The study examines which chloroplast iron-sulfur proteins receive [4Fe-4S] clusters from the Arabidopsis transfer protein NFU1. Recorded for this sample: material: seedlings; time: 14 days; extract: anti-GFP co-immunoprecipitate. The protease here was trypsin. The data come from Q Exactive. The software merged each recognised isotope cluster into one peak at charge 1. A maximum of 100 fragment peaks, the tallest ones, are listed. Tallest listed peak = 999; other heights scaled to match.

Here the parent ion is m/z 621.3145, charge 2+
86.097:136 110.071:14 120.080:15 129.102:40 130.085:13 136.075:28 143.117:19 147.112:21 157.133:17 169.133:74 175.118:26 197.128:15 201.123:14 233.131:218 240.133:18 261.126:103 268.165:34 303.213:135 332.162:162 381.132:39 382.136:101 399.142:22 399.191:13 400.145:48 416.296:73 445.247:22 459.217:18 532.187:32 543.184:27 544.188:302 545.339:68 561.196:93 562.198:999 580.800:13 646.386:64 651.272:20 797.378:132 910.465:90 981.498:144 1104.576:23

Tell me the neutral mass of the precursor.
Using (m/z − 1.00728) × 2, the mass is 1240.614 Da.

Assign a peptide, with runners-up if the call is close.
{"M(+15.99)IAIC(+47.98)TELRK": "90%"}

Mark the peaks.
86.10 is imm(L/I); 129.10 is y1-H2O; 130.09 is y1-NH3; 147.11 is y1; 197.13 is b2-CH4SO; 233.13 is a2; 261.13 is b2; 268.17 is b3-CH4SO; 303.21 is y2; 332.16 is b3; 399.19 is y6²⁺; 416.30 is y3; 445.25 is b4; 545.34 is y4; 646.39 is y5; 797.38 is y6; 910.47 is y7; 981.50 is y8

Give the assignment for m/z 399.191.
m/z 399.191, ion y6²⁺, the last 6 residues (CTELRK), charge 2+.

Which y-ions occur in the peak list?
y1, y2, y3, y4, y5, y6, y7 and y8.

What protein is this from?
3-phosphoshikimate 1-carboxyvinyltransferase, chloroplastic (At2g45300, P05466), residues 439 to 448 (other genes whose proteins hold it: 8).